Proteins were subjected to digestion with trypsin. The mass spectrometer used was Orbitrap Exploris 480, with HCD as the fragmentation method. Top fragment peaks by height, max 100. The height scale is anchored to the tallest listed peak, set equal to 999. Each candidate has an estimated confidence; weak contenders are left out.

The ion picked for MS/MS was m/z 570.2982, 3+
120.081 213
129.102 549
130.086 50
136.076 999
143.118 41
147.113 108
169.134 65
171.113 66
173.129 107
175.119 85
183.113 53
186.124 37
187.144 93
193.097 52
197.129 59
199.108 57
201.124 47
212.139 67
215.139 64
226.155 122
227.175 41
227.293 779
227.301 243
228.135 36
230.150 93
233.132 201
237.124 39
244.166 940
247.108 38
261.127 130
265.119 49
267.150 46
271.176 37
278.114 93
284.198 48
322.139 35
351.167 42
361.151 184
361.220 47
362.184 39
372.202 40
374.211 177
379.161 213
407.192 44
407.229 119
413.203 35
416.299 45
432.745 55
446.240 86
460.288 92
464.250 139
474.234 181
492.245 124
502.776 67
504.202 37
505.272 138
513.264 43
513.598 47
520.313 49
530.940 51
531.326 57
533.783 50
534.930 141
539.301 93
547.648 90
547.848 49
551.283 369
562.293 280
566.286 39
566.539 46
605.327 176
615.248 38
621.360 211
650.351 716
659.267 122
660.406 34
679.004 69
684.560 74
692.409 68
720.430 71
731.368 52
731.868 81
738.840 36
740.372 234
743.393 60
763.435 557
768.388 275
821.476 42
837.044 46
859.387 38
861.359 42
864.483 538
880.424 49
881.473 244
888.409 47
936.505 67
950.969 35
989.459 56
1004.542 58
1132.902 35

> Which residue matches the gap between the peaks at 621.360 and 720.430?
Peak-to-peak difference 99.070; matches valine (V), residue mass 99.068.

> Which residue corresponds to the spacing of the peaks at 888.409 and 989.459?
They sit 101.050 apart, and that matches threonine (T) (residue mass 101.048).

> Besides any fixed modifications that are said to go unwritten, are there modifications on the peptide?
No, none.

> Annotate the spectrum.
immonium Y (136.076), y2 (244.166), y1-H2O (129.102), y13^2 (740.372), y5 (621.360), internal PPEGYD (659.267), y2-H2O (226.155), y3 (407.229), y1 (147.113), b2 (230.150), y13-H2O^2 M+1 (731.868), y6 (720.430), b2-H2O (212.139), y8 (936.505), b9 (989.459), y13-H2O^2 (731.368), y1-NH3 (130.086), y4 (520.313), b8 (888.409), y7 (821.476)

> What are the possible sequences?
TKPPEGYDTVTLYPK - almost certain, 99%